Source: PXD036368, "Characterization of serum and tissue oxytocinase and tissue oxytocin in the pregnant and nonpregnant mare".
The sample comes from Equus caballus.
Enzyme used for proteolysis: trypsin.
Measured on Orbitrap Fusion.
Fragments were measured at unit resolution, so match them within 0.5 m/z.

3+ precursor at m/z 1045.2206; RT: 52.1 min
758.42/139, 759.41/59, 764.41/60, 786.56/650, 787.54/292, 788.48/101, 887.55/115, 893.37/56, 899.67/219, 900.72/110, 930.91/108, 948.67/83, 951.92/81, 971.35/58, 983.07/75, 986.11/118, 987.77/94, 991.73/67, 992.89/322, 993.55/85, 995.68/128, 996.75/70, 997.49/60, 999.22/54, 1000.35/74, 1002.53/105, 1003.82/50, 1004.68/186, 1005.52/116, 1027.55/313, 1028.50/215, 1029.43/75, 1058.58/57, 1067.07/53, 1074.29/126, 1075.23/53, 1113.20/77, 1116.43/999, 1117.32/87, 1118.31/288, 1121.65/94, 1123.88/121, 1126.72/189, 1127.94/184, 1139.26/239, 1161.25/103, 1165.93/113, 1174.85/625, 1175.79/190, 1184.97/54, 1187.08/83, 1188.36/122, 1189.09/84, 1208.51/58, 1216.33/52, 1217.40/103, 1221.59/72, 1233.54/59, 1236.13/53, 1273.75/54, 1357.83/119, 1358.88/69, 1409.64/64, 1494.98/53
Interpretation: AFSDPFVEAEKPNLAYDIVQLPTGLTGIK (good)
Modifications: none | Formula: C145H225N33O44 | Precursor error: +0.5 ppm | Matched intensity: 38% | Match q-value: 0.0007 | Protein: Heat shock 70 kDa protein 4 (HSPA4, F6YZJ4) | Measured neutral mass: 3132.640 Da | Residues the ladder does not order: A1-V7, A9-K11, P12-I18, P22-T23, G24-K29
What each peak is:
764.41: b(7)+
786.56: y(8)+
787.54: y(8)+ M+1
893.37: b(8)+
899.67: y(9)+
900.72: y(9)+ M+1
995.68: b(18)-H2O++
1004.68: b(18)++
1027.55: y(10)+
1028.50: y(10)+ M+1
1118.31: b(20)++
1126.72: y(11)+
1174.85: b(21)++
1221.59: b(11)+
1273.75: b(23)++